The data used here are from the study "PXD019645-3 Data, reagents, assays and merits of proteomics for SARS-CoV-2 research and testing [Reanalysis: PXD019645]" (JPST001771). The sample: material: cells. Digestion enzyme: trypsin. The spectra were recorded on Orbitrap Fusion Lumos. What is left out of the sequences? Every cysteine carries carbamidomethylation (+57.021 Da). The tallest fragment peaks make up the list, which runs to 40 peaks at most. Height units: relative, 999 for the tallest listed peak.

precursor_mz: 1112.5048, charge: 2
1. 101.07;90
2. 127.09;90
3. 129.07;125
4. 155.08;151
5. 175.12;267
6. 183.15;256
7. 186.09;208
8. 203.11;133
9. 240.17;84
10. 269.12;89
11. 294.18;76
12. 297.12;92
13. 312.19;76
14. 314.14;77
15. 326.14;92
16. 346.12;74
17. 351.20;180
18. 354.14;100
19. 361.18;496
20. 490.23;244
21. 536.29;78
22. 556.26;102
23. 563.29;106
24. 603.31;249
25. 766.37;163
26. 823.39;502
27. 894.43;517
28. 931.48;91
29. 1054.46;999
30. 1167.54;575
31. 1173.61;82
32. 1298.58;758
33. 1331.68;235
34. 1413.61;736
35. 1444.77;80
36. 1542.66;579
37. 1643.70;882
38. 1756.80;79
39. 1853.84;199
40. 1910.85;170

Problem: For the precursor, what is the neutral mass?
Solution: By the relation M = (m/z − 1.00728) × 2, M is 2222.995 Da.

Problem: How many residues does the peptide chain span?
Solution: The peptide is 21 residues long.

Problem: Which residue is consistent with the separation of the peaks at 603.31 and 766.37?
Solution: With a residue mass of 163.06, tyrosine (Y) matches the gap of 163.06.

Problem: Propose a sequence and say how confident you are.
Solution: GAGQGPITEDMLCAGYLEGER
Match probability: 99%
Not ruled out: none found

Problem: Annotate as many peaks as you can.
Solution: y1 175.12, y3 361.18, y4 490.23, y5 603.31, y6 766.37, y7 823.39, y8 894.43, y9 1054.46, y10 1167.54, y11 1298.58, y12 1413.61, y13 1542.66, y14 1643.70, y16 1853.84, y17 1910.85, b2 129.07, b3 186.09, b4 314.14, b4-NH3 297.12, b5-NH3 354.14, b7-H2O 563.29, a2 101.07, GP-CO internal 127.09, GP internal 155.08, PIT-H2O internal 294.18, PIT internal 312.19, TED internal 346.12, PITED internal 556.26

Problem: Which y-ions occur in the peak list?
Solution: y1, y3, y4, y5, y6, y7, y8, y9, y10, y11, y12, y13, y14, y16 and y17.